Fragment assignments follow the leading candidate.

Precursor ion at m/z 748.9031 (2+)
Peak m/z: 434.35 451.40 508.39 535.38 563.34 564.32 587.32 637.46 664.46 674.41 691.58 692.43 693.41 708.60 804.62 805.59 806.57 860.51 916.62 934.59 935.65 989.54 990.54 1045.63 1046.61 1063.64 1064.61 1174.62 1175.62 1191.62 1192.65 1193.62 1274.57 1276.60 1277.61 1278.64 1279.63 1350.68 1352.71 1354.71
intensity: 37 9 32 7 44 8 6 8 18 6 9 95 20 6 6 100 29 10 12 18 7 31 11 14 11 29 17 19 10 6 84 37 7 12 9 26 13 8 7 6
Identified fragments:
y5: 805.59
b3: 692.43
b2: 563.34
b1: 434.35
y2: 508.39
b6: 989.54
y5 13C: 806.57
y7: 1063.64
b3 13C: 693.41
a3: 664.46
y6: 934.59
y7 13C: 1064.61
y7-H2O: 1045.63
y6-H2O: 916.62
b6 13C: 990.54
b5: 860.51
y1: 451.40
y3: 637.46
b2 13C: 564.32
a2: 535.38
y6 13C: 935.65
y4: 708.60
b3-H2O: 674.41
Best candidate: [iTRAQ8plex]-EEEPAEGK[iTRAQ8plex] (confident, 99%)
Modifications: an iTRAQ 8-plex tag on the N-terminus and an iTRAQ 8-plex tag on K8
Chemical formula: C50[13C]14H105N15[15N]2O23
Calculated monoisotopic mass: 1495.7980 Da
Matched intensity: 67%
Cleavages seen: 7 of 7
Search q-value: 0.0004
Protein match: E2 ubiquitin-conjugating enzyme (Ube2q1, F7FI50)
Residues: 208-215
Observed mass: 1495.792 Da

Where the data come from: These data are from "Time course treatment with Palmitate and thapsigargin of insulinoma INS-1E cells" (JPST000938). Organism of origin: Rattus rattus. Sample conditions: material: INS-1E insulinoma cells; strain: INS-1E. Digested with trypsin. The fragmentation method was CID, and the measurements were made on LTQ Orbitrap Velos. Fragment m/z values are accurate only to about 0.5.